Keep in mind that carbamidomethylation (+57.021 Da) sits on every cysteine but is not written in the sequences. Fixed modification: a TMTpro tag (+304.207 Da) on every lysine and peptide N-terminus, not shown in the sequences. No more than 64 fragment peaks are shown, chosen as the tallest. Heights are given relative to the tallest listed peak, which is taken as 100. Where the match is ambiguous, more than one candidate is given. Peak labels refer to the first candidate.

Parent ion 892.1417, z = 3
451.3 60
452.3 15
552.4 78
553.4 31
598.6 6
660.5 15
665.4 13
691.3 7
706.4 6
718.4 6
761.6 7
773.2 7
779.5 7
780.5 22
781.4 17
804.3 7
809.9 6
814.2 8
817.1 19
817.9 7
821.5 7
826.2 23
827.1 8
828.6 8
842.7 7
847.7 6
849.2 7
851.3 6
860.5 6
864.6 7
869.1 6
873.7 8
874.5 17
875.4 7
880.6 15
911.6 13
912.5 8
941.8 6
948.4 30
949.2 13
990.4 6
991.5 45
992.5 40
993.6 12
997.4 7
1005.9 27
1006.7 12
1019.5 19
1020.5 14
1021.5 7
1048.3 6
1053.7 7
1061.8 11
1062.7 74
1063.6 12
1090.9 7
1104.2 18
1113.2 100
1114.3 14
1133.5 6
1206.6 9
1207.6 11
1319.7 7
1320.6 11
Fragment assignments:
- y(1), 451.3
- y(1)+i, 452.3
- y(2), 552.4
- y(2)+i, 553.4
- b(10)(2+), 660.5
- y(3), 665.4
- b(4), 706.4
- b(12)(2+), 761.6
- y(4), 780.5
- b(13)-H2O(2+), 817.1
- b(5), 821.5
- b(13)(2+), 826.2
- y(12)(2+), 842.7
- b(6)-H2O, 874.5
- y(5), 911.6
- y(5)+i, 912.5
- b(15)(2+), 948.4
- b(7), 991.5
- b(16)(2+), 1005.9
- b(9), 1206.6
- b(10), 1319.7
Potential peptides:
- SSVQDAVSQLDSELMDITK | 99%
Chemical formula: C101[13C]14H194N24[15N]4O41S
Monoisotopic mass: 2673.4028 Da
Precursor mass error: +0.2 ppm
Bonds covered: 12 of 18
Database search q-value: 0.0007
Taxon: Homo sapiens
Observed mass: 2673.403 Da

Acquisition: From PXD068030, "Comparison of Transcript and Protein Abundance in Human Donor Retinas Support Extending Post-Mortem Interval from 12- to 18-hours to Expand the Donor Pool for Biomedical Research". Species: Homo sapiens. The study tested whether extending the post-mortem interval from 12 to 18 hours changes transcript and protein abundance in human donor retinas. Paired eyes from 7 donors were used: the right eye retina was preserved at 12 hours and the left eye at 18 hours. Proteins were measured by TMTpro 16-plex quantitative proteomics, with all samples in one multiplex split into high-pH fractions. Sample details: material: retina (macular punch inferior to fovea); mixed in multiplex: post-mortem interval 12 h and 18 h, 7 donors; fraction: high pH fraction 25% acetonitrile. Proteins were subjected to digestion with trypsin. For these measurements the instrument was Orbitrap Eclipse and fragmentation was done by CID. Low-resolution MS/MS; allow 0.5 m/z on fragment masses.